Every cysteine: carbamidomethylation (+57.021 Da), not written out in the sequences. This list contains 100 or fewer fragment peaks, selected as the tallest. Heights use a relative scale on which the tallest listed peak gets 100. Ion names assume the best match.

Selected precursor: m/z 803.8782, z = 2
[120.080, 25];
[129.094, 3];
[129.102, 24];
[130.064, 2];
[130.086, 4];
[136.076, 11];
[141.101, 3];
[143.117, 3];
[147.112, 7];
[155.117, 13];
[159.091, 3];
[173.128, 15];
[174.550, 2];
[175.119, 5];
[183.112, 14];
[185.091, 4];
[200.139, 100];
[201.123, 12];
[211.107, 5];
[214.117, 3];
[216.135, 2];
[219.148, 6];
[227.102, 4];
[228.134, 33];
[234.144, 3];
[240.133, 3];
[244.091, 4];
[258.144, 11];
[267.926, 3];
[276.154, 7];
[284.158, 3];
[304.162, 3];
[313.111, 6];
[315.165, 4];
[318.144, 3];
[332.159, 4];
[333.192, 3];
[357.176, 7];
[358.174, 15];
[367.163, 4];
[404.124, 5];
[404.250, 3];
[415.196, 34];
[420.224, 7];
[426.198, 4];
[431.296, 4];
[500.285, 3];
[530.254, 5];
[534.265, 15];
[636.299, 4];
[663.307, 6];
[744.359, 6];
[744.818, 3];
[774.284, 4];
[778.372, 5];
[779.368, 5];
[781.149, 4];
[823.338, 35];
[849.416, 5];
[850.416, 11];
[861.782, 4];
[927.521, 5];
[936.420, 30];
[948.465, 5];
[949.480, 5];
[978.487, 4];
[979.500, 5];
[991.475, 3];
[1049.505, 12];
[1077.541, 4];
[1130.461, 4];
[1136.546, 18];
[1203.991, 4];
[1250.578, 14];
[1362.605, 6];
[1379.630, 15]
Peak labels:
147.11: y1
234.14: y2
420.22: y3
534.27: y4
663.31: y5
823.34: y6
936.42: y7
1049.51: y8
1136.55: y9
1250.58: y10
1379.63: y11
228.13: b2
357.18: b3
129.10: y1-18
130.09: y1-17
216.14: y2-18
1362.61: y11-17
211.11: b2-17
200.14: a2
173.13: int(SL-28)
183.11: int(SL-18)
201.12: int(SL)
244.09: int(EN)
315.17: int(NSL)
404.12: int(CEN)
159.09: W immonium
Putative peptide: NIENSLLCENWSK (secure)
Chemical formula: C68H107N19O24S; Precursor mass error: -2.4 ppm; Matched intensity: 58%; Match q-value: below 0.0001; Source protein: Choline kinase (CKI1, P20485); Location: 286-298; Observed mass: 1605.742 Da; Order not shown by the fragments: N1-I2

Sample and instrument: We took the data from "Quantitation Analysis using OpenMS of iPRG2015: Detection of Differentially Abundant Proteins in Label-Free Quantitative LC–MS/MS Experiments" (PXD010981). Organism(s): Saccharomyces cerevisiae. The sample: strain: S288c (ATCC 204508); material: tryptic digest of whole cells with spiked-in protein digests; spike-in mixture: sample 1. Digestion protease: trypsin. The instrument in this experiment was Q Exactive; ions were fragmented by HCD.